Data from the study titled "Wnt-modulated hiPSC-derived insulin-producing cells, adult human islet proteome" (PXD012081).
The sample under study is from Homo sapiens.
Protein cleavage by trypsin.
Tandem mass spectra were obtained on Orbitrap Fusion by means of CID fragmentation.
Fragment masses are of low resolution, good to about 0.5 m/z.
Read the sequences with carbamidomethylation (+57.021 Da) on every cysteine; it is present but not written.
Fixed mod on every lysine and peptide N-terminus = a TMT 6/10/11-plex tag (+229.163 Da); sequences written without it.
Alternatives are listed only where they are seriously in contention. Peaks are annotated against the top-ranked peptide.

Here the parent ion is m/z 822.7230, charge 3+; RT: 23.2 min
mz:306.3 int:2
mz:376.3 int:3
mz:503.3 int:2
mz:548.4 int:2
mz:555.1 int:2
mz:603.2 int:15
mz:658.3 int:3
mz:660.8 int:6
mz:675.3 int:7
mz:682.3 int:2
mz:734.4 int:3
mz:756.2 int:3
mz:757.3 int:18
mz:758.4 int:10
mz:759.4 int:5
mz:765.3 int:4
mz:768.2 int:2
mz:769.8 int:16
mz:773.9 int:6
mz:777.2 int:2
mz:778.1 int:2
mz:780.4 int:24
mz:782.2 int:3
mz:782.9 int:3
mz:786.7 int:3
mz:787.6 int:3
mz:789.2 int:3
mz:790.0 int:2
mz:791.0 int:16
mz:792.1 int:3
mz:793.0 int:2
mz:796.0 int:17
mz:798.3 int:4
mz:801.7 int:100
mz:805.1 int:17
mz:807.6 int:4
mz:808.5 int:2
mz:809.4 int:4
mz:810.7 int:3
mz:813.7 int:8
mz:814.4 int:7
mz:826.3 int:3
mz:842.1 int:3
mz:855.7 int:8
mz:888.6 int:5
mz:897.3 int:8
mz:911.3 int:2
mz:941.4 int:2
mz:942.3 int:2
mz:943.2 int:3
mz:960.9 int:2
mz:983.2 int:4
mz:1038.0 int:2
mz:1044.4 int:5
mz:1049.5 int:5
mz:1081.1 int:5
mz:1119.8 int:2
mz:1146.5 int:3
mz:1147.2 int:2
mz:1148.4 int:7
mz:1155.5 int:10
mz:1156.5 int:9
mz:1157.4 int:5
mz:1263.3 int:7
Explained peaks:
y2	306.3
b4	658.3
y6	757.3
b6-NH3	809.4
b6	826.3
b18++	1081.1
Top candidate: ENQGPAPQGM(ox)IM(ox)GHPPQEMR
Estimated probability: 90%
Runners-up: none
Formula: C99[13C]4H165N30[15N]O33S3
Backbone bonds with an ion: 4 of 19
Source protein: pre-mRNA 3' end processing protein WDR33 (WDR33, Q9C0J8)
Protein positions: 792-811
Neutral mass: 2465.147 Da
Residues whose order the peaks leave open: E1-G4, P5-A6, P7-H14, P15-E18, M19-R20